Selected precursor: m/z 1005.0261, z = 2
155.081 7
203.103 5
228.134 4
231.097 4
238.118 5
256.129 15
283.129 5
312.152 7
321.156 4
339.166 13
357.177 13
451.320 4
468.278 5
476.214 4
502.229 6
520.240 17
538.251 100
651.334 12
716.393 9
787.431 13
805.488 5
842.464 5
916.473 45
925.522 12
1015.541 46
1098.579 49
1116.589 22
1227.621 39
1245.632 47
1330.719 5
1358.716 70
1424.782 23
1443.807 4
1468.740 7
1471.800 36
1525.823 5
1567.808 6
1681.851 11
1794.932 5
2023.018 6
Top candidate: (+304.21)-YTFAEVTELLPGTTY [secure, 99%]
PTMs: a TMTpro tag on the N-terminus
Calculated mass: 2008.0366 Da
Bonds covered: 10 of 14
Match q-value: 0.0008
Taxon: Python bivittatus
Residues whose order the peaks leave open: T2-F3, P11-T13, T14-Y15
Interpreted peaks:
155.08 PG internal
203.10 TT internal
231.10 TE internal
238.12 PGT-H2O internal
256.13 PGT internal
283.13 y2
357.18 PGTT internal
468.28 b1
520.24 y5-H2O
538.25 y5
651.33 y6
716.39 b3
787.43 b4
916.47 b5
1015.54 b6
1098.58 b7-H2O
1116.59 b7
1227.62 b8-H2O
1245.63 b8
1330.72 a9
1358.72 b9
1443.81 a10
1471.80 b10

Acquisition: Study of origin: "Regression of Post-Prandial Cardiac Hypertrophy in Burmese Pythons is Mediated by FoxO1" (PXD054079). The specimen is from Python bivittatus. Sample details: material: heart ventricle tissue; mixed: pooled feeding timepoints (TMT multiplex). Proteins were digested with trypsin. Spectrometer: Q Exactive HF-X. Fragments with a clear isotope pattern were recalculated as singly charged ions.